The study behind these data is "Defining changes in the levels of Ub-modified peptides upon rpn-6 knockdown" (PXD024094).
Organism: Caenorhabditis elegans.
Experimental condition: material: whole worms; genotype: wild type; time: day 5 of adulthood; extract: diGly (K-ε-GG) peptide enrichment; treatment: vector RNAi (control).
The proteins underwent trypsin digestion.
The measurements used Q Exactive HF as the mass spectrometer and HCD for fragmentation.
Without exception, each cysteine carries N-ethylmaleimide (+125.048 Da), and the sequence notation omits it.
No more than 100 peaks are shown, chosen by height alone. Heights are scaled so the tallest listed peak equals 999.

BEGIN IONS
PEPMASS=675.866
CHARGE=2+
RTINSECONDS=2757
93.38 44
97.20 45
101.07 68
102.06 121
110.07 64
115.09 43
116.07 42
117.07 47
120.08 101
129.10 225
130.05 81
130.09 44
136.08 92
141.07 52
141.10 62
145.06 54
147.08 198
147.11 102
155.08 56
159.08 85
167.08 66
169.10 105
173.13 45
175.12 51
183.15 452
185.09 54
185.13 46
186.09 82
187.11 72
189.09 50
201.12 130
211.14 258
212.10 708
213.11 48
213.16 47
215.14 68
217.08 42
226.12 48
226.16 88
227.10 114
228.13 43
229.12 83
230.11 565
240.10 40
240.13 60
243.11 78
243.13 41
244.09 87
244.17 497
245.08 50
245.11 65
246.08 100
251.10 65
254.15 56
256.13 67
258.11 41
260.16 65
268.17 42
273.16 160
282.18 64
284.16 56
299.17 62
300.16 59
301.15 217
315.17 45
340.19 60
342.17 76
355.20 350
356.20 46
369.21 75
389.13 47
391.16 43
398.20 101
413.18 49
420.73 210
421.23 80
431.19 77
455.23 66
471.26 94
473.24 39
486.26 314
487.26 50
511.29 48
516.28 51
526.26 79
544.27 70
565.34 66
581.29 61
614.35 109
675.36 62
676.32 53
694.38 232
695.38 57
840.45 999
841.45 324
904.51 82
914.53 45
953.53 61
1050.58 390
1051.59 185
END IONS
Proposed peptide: ASAAPIPEKPEIQ, 99%
PTMs: none
Molecular formula: C60H99N15O20
Share of listed intensity explained: 54%
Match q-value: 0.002
Protein: Ribosome-binding protein 1 (tcc-1, Q9GRZ9)
Position in protein: 104-116
Termini: one end was not made by the enzyme
Order taken from the database: A1-S2, P7-E8, P10-E11
Annotated peaks: y7 840.45, b3-H2O 212.10, b3 230.11, y9 1050.58, internal PEK 355.20, y7 iso1 841.45, y4 486.26, internal PEKPEI 694.38, b4 301.15, y7^2 420.73, y1 147.08, y9 iso1 1051.59, a4 273.16, Imm-E 102.06, y5 614.35, b5 398.20, b2 159.08, y1-NH3 130.05, y7^2 iso1 421.23, Imm-Q 101.07, internal PIPEK 565.34, y2 260.16, internal API 282.18, internal PEKPE 581.29, y8 953.53, internal AAP 240.13, internal IPE 340.19, internal PEKPEI iso1 695.38, b2-H2O 141.07, y4 iso1 487.26, b3-H2O iso1 213.11, b6 511.29, internal PEK iso1 356.20, y2-NH3 243.13